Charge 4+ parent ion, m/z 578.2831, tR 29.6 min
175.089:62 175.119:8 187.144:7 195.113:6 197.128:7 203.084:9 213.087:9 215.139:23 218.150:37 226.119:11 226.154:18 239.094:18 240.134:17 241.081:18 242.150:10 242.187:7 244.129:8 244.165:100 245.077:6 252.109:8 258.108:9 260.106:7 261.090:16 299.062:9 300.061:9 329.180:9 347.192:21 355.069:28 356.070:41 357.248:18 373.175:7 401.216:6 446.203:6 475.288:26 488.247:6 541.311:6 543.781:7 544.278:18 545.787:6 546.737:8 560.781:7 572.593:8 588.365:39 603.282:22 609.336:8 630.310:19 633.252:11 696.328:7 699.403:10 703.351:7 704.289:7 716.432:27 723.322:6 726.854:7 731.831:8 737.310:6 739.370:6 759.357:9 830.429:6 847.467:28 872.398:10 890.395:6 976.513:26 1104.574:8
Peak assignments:
218.150 → y2 +AK
347.192 → y3 +E
475.288 → y4 +K
588.365 → y5 +L
716.432 → y6 +Q
847.467 → y7 +M
976.513 → y8 +E
1104.574 → y9 +Q
609.336 → y10^2+ +L
739.370 → y12^2+ +ME
203.084 → b2 +AM
446.203 → b4 +KD
704.289 → b6 +EE
546.737 → b9^2+ +KME
603.282 → b10^2+ +L
731.831 → b12^2+ +QE
329.180 → y3-18
699.403 → y6-17
830.429 → y7-17
543.781 → y9-18^2+
544.278 → y9-17^2+
723.322 → b12-17^2+
175.089 → a2
242.150 → internal-LQ
242.187 → internal-LK
244.129 → internal-KD
245.077 → internal-DE
258.108 → internal-QE
260.106 → internal-MQ
261.090 → internal-ME
Candidates: {"AMKDEEKMELQEMQLKEAK selected as M+1": 0.90}
PTMs: none
Molecular formula: C96H165N25O34S3
Monoisotopic mass: 2308.1113 Da
Intensity explained: 49%
Residues whose order the peaks leave open: A1-M2, K3-D4, M8-E9, A18-K19

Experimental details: organism=Homo sapiens. Sample conditions: clinical group: rheumatoid arthritis; material: CD8+ T cells; method: LC-MS/MS Q Exactive. The proteins were cleaved with trypsin. Frag. method: HCD.